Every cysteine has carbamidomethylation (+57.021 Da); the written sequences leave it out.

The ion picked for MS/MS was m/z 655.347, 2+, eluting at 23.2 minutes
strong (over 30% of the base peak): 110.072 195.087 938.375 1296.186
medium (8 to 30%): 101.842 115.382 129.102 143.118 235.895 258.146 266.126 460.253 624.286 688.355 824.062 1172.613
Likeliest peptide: HGAVSVALDANGAK [90%]
Formula: C55H92N18O19; Matched intensity: 60%; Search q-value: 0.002; Protein match: Chromosome undetermined scaffold_48, whole genome shotgun sequence (GSPATT00016207001, Q6PRD4); Residues: 302-315; Taxon: Paramecium tetraurelia; Residues the ladder does not order: V4-A7, L8-D9, A10-K14
Interpreted peaks: {"imm. H": 110.072, "y1-H2O": 129.102, "b2": 195.087, "y3-NH3": 258.146, "b3": 266.126, "y5": 460.253, "y7": 688.355, "y13": 1172.613}

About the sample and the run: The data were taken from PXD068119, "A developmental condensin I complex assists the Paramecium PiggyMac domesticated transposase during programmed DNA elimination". Organism of origin: Paramecium tetraurelia. The protease used was trypsin. The instrument used was timsTOF Pro 2.